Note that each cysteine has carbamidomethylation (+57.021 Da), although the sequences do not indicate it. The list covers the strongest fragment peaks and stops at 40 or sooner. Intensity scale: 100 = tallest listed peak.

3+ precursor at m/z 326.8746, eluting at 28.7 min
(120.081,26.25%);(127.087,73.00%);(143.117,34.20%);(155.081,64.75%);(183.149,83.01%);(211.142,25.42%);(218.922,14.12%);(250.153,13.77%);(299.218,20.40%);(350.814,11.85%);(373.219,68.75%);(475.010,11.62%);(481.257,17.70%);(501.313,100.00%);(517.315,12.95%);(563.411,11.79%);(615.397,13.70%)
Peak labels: 501.313 [y4], 155.081 [b2 +GP], 250.153 [b3-H2O], 127.087 [a2], 183.149 [int(PI-CO)], 211.142 [int(PI)]
Best candidate: GPIPLPTRK
Reliability: strong, 90%
Molecular formula: C45H79N13O11
Calculated mass: 977.6022 Da
Mass error: -0.2 ppm
Protein match: Small ribosomal subunit protein uS10 (rpsJ, B4F1I3)
Position in protein: 38-46

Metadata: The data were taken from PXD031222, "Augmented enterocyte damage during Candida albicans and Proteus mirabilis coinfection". Species listed for the study: Candida albicans and Proteus mirabilis HI4320. Conditions of this sample: strain: HI4320; medium: KBM cell culture medium; treatment: none (unconditioned medium); time: 5 h. The enzyme used for digestion was trypsin. Recorded on Q Exactive HF.